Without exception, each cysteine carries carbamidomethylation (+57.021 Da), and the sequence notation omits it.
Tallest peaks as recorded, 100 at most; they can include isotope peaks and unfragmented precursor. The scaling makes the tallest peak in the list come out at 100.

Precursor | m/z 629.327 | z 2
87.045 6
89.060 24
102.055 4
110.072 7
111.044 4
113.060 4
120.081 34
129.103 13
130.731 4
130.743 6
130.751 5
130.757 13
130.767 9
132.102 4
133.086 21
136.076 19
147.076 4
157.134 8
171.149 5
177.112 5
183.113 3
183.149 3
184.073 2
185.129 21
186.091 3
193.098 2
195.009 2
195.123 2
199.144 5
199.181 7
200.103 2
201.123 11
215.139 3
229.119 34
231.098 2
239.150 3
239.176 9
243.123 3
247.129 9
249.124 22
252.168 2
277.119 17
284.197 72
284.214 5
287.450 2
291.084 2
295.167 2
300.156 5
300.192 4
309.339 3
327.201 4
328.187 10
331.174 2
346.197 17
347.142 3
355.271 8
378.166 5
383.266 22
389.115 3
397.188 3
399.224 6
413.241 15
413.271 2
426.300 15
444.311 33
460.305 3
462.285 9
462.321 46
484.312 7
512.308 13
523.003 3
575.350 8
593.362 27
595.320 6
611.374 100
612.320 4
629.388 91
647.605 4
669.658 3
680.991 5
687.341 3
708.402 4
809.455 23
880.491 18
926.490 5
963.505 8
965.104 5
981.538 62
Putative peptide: FETATLRSGYL (confidence 0.99)
Modified residues: none; Theoretical neutral mass: 1256.6401 Da; Bond coverage: 7 of 10; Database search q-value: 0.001; Protein's organism: Homo sapiens
Peak labels: y1 132.102; y2 295.167; y5 595.320; y6 708.402; y7 809.455; y8 880.491; y9 981.538; b2 277.119; b3 378.166; b9 963.505; y6-NH3^2 346.197; a2 249.124; immonium E 102.055; immonium F 120.081; immonium Y 136.076

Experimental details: Material from Homo sapiens was analysed. Recorded for this sample: strain: Fibro-iPSC; material: cells; treatment: untreated; extract: MHC class I immunoprecipitation (W6/32). Proteolytic digestion was not part of the sample preparation. The spectra were recorded on Q Exactive HF.